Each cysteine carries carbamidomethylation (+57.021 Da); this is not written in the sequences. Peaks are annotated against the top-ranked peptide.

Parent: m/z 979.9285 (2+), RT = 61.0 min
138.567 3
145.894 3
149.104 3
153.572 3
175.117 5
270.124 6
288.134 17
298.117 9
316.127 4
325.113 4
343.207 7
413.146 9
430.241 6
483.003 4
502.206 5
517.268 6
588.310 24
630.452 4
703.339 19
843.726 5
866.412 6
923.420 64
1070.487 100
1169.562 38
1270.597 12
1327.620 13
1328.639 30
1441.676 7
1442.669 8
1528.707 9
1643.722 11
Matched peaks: y1 at 175.117, a2 at 288.134, b2-H2O at 298.117, b2 at 316.127, y3 at 343.207, b3-H2O at 413.146, y4 at 430.241, y5 at 517.268, y6 at 588.310, y7 at 703.339, y8 at 866.412, y9 at 923.420, y10 at 1070.487, y11 at 1169.562, y12 at 1270.597, y13 at 1327.620, y14 at 1441.676, y14 isotope at 1442.669, y15 at 1528.707, y16 at 1643.722
Interpretation: EWDSNGTVFGYDASSPAR
Probability correct: 99%
Elemental formula: C85H119N23O31
Explained intensity: 84%
Bond coverage: 15 of 17
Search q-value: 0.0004

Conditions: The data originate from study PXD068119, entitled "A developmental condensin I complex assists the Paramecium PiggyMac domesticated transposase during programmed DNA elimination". The biological material was derived from Paramecium tetraurelia. Peptides were generated by digestion with trypsin. Instrument of acquisition: timsTOF Pro 2.